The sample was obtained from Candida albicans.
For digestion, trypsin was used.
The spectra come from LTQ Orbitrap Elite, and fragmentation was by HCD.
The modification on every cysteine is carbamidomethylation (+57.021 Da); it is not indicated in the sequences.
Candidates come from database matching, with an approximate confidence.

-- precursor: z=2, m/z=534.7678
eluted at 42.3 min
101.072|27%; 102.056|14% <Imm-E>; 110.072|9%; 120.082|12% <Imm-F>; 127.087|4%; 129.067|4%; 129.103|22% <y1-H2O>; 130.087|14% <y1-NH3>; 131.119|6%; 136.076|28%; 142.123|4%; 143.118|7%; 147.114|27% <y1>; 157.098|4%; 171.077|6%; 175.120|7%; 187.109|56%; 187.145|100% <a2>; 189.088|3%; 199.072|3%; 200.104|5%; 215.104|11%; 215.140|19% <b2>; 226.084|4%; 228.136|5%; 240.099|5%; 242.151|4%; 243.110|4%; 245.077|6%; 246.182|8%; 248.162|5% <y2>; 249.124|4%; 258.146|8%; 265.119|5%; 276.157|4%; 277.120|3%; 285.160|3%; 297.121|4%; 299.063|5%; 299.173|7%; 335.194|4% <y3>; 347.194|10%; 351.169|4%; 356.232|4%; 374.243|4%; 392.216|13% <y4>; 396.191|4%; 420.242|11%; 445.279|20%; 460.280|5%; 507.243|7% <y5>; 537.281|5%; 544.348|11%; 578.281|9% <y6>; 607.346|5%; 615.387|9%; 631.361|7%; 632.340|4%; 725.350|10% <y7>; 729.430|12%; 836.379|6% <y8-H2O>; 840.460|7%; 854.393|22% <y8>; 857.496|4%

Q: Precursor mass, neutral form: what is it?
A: (m/z − 1.00728) × 2 = 1067.521 Da.

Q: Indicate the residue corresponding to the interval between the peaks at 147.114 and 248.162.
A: The step is 101.048; threonine (T) has residue mass 101.048 and matches it.

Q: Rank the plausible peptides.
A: TIEFADGSTK [secure, 99%]

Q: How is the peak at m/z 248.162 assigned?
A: m/z 248.162 corresponds to y2, i.e. the last 2 residues (TK), charge 1+.

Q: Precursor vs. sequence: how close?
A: A theoretical m/z of 534.7640 puts the error at +7.1 ppm.

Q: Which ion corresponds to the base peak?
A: It is a2 at m/z 187.145: the first 2 residues (TI), charge 1+, minus CO.